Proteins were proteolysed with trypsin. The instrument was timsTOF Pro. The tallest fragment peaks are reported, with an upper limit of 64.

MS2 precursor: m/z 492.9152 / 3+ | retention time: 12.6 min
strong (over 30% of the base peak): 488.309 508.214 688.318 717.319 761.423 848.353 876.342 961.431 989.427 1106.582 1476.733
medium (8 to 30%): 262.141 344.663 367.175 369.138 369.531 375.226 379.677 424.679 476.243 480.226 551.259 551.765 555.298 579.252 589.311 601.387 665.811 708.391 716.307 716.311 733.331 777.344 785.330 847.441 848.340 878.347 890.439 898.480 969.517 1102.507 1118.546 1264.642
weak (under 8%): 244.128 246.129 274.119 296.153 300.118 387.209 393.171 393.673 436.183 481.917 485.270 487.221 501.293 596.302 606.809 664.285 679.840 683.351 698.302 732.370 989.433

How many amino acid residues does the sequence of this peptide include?
Peptide length = 13 residues.

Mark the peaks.
244.128 = y2-H2O | 262.141 = y2 | 300.118 = b3 | 367.175 = int. SAHA | 375.226 = y3 | 387.209 = int. C[Carbamidomethyl]IL | 485.270 = y8 2+ | 488.309 = y4 | 508.214 = b5 | 551.259 = a6 | 551.765 = b10 2+ | 579.252 = b6 | 589.311 = y10 2+ | 601.387 = y5 | 665.811 = b12 2+ | 683.351 = y12 2+ | 688.318 = a7 | 698.302 = b7-H2O | 716.311 = b7 | 761.423 = y6 | 848.353 = a8 | 876.342 = b8 | 898.480 = y7 | 961.431 = a9 | 969.517 = y8 | 989.427 = b9 | 1102.507 = b10 | 1106.582 = y9 | 1264.642 = y11 | 1476.733 = precursor

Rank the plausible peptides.
[Gln->pyro-Glu]-QTSAHAHC[Carbamidomethyl]ILLDK
ID confidence: 99%

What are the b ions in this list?
b3, b5, b6, b7, b8, b9, b10 and b12.

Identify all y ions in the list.
y2, y3, y4, y5, y6, y7, y8, y9, y10, y11 and y12.

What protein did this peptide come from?
RING-type domain-containing protein (XAT740_LOCUS41950, A0A815VMP8, Adineta ricciae), residues 340 to 352; it is shared, with other genes numbering 8.

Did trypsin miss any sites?
Zero missed sites.